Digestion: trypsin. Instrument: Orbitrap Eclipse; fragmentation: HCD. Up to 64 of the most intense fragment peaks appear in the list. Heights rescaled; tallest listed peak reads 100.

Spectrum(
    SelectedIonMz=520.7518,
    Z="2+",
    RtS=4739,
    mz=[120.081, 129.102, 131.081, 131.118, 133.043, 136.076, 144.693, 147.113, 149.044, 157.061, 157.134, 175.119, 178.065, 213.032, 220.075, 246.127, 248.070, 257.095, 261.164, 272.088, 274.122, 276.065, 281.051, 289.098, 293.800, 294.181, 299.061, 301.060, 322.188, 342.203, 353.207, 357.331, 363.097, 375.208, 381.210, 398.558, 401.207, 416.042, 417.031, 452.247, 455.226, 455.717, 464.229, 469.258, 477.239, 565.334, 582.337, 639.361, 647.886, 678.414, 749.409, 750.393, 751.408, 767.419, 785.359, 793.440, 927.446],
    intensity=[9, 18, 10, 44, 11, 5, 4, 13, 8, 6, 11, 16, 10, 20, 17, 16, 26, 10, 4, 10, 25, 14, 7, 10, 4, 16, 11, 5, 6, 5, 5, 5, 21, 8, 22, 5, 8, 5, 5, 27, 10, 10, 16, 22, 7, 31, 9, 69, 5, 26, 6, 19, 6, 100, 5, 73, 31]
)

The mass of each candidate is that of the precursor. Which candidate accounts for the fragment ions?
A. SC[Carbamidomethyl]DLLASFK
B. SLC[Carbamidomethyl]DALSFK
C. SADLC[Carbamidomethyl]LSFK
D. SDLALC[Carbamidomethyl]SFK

A
Matches (b and y ions) = 10 for A, 5 for B, 5 for C and 4 for D.

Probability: 90%
Annotation:
* 120.081 = imm F
* 129.102 = y1-H2O
* 133.043 = imm C(cam)
* 147.113 = y1
* 220.075 = a2
* 248.070 = b2
* 294.181 = y2
* 342.203 = int(DLL)
* 363.097 = b3
* 381.210 = y3
* 452.247 = y4
* 477.239 = y8++
* 565.334 = y5
* 678.414 = y6
* 793.440 = y7
Probably mixed in: LC[Carbamidomethyl]QGLFFR, charge 2, m/z 520.77; its peaks: y1 175.119, b2 274.122, y2 322.188, y4 582.337, y5 639.361, y6 767.419, y7 927.446